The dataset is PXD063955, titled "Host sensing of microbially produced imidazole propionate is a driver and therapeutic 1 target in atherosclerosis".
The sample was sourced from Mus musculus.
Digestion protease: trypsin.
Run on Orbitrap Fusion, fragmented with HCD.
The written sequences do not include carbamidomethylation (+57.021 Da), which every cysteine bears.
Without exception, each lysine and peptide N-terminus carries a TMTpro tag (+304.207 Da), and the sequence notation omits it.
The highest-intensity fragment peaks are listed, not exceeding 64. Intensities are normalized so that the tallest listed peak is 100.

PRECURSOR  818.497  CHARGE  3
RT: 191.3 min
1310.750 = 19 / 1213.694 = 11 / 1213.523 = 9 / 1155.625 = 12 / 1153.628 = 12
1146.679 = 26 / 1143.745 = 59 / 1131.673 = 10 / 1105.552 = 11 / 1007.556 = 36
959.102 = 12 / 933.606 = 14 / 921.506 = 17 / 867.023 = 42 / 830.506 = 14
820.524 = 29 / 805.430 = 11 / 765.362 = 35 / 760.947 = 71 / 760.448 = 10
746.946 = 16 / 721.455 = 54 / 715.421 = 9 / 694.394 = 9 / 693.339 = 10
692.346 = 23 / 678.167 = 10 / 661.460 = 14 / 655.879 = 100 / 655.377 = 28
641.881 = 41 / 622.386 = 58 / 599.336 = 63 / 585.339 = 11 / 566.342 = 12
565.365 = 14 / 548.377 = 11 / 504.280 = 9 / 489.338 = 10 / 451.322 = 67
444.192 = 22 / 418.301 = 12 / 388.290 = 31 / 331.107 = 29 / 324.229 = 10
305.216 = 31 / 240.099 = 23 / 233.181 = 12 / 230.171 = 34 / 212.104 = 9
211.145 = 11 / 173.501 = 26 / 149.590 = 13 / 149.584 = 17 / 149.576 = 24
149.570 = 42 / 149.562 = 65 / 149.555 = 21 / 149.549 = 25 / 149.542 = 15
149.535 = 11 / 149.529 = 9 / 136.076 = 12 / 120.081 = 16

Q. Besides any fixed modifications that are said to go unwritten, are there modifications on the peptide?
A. No, nothing to report.

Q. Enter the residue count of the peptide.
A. Residues: 14.

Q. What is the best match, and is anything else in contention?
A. SEEDKIPLLVVGNK
Confidence in the match: very strong, 99%

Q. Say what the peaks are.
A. 451.322 y(1) | 565.365 y(2) | 622.386 y(3) | 721.455 y(4) | 820.524 y(5) | 933.606 y(6) | 1143.745 y(8) | 765.362 b(4) | 599.336 b(5) 2+ | 1310.750 b(6) | 655.879 b(6) 2+ | 760.947 b(8) 2+ | 867.023 b(10) 2+ | 211.145 int(IP) | 324.229 int(IPL) | 305.216 intact tag

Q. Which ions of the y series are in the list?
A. y1, y2, y3, y4, y5, y6 and y8.